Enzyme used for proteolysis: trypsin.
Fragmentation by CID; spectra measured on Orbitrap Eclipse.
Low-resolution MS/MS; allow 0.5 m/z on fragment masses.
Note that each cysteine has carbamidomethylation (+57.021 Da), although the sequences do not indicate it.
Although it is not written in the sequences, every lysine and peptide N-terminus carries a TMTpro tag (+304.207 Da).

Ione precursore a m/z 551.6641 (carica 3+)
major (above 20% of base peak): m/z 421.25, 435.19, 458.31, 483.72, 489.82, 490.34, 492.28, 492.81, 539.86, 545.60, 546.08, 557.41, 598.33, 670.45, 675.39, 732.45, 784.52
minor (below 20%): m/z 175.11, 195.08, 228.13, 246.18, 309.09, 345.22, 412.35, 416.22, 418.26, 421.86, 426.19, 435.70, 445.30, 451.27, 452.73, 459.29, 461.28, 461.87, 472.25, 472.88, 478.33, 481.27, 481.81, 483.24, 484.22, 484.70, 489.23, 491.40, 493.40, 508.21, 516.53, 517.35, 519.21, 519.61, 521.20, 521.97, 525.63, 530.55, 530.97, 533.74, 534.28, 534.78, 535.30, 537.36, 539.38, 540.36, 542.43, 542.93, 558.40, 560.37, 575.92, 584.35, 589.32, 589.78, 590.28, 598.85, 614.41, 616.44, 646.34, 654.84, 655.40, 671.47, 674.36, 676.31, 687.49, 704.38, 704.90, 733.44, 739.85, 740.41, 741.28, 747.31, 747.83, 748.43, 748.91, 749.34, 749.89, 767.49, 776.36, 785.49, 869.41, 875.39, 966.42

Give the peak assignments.
175.11 (y1), 228.13 (y2-H2O), 246.18 (y2), 345.22 (y3), 418.26 (b1), 435.19 (b6(2+)), 458.31 (y4), 459.29 (y4 isotope), 461.28 (y8(2+) or a2), 489.82 (y9(2+)), 492.28 (b7(2+)), 539.86 (b8-H2O(2+)), 557.41 (y5), 558.40 (y5 isotope), 560.37 (b3), 598.33 (b9(2+)), 654.84 (b10(2+)), 670.45 (y6), 671.47 (y6 isotope), 675.39 (b4), 676.31 (b4 isotope), 732.45 (b5), 733.44 (b5 isotope), 784.52 (y7), 785.49 (y7 isotope), 869.41 (b6)

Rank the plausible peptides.
LAADGHNLVLVAR, probability 0.99

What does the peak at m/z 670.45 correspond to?
m/z 670.45 corresponds to y6, i.e. the last 6 residues (LVLVAR), charge 1+.